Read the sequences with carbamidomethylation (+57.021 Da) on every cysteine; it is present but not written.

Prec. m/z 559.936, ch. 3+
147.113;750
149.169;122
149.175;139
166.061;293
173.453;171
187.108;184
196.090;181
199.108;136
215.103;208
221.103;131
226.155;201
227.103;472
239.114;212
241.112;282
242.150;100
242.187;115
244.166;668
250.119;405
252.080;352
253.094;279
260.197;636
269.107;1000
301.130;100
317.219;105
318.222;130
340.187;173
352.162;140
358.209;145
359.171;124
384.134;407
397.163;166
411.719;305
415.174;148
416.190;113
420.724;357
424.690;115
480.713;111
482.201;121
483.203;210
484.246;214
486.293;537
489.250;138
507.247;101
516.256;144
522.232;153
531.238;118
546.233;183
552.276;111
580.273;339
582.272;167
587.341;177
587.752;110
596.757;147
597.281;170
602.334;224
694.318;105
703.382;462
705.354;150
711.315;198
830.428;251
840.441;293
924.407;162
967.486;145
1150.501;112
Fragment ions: 147.11 = y(1) +K | 260.20 = y(2) +L | 486.29 = y(4) +PE | 587.34 = y(5) +T | 830.43 = y(7) +NE | 967.49 = y(8) +H | 484.25 = y(8) 2+ | 705.35 = y(12) 2+ | 516.26 = y(13) 3+ +H | 269.11 = b(2) +MH | 384.13 = b(3) +D | 483.20 = b(4) +V | 582.27 = b(5) +V | 711.32 = b(6) +E | 424.69 = b(7) 2+ +H | 546.23 = b(9) 2+ +NE | 596.76 = b(10) 2+ +T | 242.19 = y(2)-H2O | 587.75 = b(10)-H2O 2+ | 241.11 = a(2) | 340.19 = int. PEL | 352.16 = int. HDV | 482.20 = int. HNET
Top candidate: MHDVVEHNETPELK (prob. 99%)
Chemical formula: C71H112N20O25S; Monoisotopic mass: 1676.7828 Da; Explained intensity: 43%; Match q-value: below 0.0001; Protein match: Large ribosomal subunit protein uL30 (rpmD, Q8RIH4); Residues: 31-44; Species: Fusobacterium nucleatum

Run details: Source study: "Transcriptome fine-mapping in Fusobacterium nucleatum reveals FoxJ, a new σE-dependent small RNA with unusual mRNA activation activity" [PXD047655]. Species: Fusobacterium nucleatum subsp. nucleatum ATCC 23726. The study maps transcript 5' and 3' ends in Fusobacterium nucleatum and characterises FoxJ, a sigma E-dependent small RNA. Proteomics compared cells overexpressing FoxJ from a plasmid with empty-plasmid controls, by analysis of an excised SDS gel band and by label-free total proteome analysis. The sample: strain: ATCC 23726; material: cells; genome: NZ_CP028109.1. Protease for the digest: trypsin. Instrument = Orbitrap Fusion; fragmentation = HCD.